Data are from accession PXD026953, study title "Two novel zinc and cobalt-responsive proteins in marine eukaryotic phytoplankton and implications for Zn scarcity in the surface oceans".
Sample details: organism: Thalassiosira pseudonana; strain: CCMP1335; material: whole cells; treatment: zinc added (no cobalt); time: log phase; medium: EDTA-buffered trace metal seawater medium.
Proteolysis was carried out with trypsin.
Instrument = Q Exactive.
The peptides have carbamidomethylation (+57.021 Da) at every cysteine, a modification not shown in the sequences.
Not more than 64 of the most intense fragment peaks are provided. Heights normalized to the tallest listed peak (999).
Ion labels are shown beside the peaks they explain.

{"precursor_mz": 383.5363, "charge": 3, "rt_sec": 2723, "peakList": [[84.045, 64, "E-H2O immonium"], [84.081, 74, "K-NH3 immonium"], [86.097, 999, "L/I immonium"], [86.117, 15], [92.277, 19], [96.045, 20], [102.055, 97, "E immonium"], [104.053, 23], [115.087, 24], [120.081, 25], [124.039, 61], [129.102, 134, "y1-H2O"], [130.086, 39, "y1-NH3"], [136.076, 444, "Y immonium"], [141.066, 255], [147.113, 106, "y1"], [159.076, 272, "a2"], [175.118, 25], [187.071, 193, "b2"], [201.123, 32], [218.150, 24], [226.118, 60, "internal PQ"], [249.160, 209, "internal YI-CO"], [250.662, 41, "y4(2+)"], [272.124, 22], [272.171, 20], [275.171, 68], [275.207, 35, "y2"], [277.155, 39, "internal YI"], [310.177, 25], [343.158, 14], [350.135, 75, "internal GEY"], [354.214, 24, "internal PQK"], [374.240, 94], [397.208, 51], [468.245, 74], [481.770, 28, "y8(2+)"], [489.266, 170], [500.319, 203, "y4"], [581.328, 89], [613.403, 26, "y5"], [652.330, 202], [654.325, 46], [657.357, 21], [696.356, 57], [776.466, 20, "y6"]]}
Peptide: GEGEYIPQKK
Estimated confidence: 99%
Mods: none
Formula: C51H81N13O17
Calculated mass: 1147.5873 Da
Intensity explained: 68%
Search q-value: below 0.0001
Protein: GS catalytic domain-containing protein (GLNN, B8CGK1)
Observed mass: 1147.587 Da
Stretches of unproven order: G1-E2, G3-E4, P7-Q8